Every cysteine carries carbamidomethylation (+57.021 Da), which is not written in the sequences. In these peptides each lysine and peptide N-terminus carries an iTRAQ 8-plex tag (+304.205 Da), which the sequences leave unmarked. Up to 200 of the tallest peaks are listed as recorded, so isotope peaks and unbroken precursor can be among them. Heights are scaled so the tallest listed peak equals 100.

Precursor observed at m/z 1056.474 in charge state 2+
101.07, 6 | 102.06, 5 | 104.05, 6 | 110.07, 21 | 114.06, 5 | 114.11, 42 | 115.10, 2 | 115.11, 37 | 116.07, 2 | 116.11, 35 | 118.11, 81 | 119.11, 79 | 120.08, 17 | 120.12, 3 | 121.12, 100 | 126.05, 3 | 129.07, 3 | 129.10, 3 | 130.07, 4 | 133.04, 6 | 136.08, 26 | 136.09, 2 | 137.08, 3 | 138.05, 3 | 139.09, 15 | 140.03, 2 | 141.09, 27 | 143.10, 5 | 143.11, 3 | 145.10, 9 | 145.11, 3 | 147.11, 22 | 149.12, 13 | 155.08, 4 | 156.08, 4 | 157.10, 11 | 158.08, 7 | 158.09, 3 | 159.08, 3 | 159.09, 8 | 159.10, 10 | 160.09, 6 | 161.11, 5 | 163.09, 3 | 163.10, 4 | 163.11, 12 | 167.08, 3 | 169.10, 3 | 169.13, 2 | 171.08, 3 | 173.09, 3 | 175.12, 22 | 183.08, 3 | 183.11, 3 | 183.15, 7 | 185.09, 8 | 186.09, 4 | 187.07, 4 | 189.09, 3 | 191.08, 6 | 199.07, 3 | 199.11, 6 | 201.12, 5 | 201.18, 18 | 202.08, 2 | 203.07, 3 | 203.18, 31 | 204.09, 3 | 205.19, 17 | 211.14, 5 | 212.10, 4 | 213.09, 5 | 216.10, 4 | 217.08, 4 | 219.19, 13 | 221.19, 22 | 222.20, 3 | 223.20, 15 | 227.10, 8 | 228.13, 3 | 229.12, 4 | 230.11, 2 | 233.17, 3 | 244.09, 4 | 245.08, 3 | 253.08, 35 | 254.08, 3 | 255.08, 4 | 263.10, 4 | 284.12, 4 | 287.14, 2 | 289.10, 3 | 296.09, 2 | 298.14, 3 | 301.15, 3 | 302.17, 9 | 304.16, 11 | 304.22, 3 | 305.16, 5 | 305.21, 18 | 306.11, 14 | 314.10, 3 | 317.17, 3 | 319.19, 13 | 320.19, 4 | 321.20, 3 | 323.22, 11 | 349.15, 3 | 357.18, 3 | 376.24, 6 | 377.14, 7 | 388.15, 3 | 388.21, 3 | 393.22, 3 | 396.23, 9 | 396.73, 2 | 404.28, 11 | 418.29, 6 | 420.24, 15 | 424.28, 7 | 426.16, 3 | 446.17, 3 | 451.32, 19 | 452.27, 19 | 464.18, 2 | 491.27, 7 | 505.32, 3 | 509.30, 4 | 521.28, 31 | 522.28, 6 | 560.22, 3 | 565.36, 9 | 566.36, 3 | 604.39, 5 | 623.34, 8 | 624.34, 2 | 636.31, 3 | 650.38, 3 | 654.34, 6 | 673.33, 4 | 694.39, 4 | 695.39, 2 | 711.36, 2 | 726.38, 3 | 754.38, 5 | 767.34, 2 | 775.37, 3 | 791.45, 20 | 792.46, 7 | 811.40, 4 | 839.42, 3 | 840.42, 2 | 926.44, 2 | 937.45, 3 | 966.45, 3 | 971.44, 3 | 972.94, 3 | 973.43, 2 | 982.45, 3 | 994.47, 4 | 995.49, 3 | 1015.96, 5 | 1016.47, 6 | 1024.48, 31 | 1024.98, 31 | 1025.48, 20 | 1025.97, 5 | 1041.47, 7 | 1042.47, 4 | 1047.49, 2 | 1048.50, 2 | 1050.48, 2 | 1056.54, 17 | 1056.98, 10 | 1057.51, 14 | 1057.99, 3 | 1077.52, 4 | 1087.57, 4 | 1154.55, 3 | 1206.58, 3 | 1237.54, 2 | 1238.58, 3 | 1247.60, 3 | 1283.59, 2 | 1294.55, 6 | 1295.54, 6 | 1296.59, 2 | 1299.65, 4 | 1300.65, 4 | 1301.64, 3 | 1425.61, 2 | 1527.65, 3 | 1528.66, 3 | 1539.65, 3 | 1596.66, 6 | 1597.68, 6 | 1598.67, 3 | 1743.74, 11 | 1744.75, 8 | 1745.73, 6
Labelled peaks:
- y1 +R, 175.12
- y3 +AF, 393.22
- y4 +Q, 521.28
- y5 +D, 636.31
- y6 +M, 767.34
- y8 +GL, 937.45
- y9 +G, 994.47
- b1 +F, 452.27
- b2 +G, 509.30
- b3 +N, 623.34
- b4 +M, 754.38
- b5 +G, 811.40
- b6 +C, 971.44
- y1-NH3, 158.09
- y11-CH4SO, 1237.54
- y12-CH4SO, 1294.55
- y13-CH4SO, 1425.61
- y15-CH4SO, 1596.66
- b12-CH4SO, 1527.65
- a1, 424.28
- prec-CH4SO^2, 1024.48
- imm(Q), 101.07
- imm(M), 104.05
- imm(C(cam)), 133.04
- reporter, 114.11
- reporter, 115.11
- reporter, 116.11
- reporter, 118.11
- reporter, 119.11
- reporter, 120.12
- reporter, 121.12
- y4 isotope, 522.28
- prec-CH4SO^2 isotope, 1024.98
- prec-CH4SO^2 2nd isotope, 1025.48
- b12-CH4SO isotope, 1528.66
Call: FGNMGCM(ox)GGLMDQAFR
Confidence in the match: good, 85%
Molecular formula: C81[13C]7H138N25[15N]O26S4
Calculated monoisotopic mass: 2110.9364 Da
Share of listed intensity explained: 38%
Bond coverage: 13 of 15
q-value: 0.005
Measured neutral mass: 2110.933 Da
Order taken from the database: G9-L10, A14-F15

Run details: Species sampled: Penaeus vannamei. Shrimp (Penaeus vannamei) were injected with dsRNA against interferon regulatory factor (PvIRF) or control EGFP dsRNA, then infected with white spot syndrome virus 12 h later. Hepatopancreas was collected 12 h after infection, pooled into three subgroups per group, and profiled by iTRAQ quantitative proteomics. Experimental condition: material: hepatopancreas; treatment: white spot syndrome virus infection; time: 12 h post infection. Proteins were cut into peptides with trypsin. What were the spectra measured on? Q Exactive HF.